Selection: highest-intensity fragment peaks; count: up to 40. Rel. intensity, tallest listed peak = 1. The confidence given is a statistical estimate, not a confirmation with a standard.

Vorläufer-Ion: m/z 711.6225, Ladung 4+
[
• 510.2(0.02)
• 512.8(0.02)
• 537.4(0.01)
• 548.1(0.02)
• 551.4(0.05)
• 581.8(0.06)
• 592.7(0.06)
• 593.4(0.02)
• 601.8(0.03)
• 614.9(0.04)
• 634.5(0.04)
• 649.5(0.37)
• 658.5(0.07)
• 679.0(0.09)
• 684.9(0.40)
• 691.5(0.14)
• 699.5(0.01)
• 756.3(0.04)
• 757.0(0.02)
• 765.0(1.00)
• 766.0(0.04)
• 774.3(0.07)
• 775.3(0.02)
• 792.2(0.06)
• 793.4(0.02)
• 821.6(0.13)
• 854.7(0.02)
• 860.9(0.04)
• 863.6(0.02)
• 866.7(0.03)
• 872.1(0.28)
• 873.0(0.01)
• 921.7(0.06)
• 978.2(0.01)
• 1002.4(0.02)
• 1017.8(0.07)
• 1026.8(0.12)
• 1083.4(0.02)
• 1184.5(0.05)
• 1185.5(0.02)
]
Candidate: FVEESSIPLVTIFNNEPSNHPFVVK (confident)
PTMs: none
Error: +2.4 ppm
Explained intensity: 81%
Bonds covered: 8 of 24
Protein match: Protein disulfide-isomerase (KIW84_052612, A0A9D4WP68)
Organism: Pisum sativum
Measured neutral mass: 2842.461 Da
Ion assignments: 765.0 = y13++ | 684.9 = y18+++ | 649.5 = b12-H2O++ | 872.1 = y15++ | 691.5 = y12++ | 821.6 = y14++ | 1026.8 = y18++ | 679.0 = b6 | 774.3 = b7-H2O | 658.5 = b12++ | 792.2 = b7 | 921.7 = y16++ | 1184.5 = b11-H2O | 793.4 = b7 isotope | 512.8 = y9++ | 775.3 = b7-H2O isotope | 1185.5 = b11-H2O isotope

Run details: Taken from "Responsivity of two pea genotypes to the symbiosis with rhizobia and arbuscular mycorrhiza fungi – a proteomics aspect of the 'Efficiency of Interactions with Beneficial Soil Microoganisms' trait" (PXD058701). The sample was prepared from Lathyrus oleraceus. Experimental condition: strain: k-3358 (low responsive); material: root; treatment: non-inoculated control; time: 4 weeks growth; medium: non-sterile soil. Enzyme used for proteolysis: trypsin. How were the spectra acquired? On LTQ Orbitrap, using CID. The fragment scans are low resolution (about ±0.5 m/z).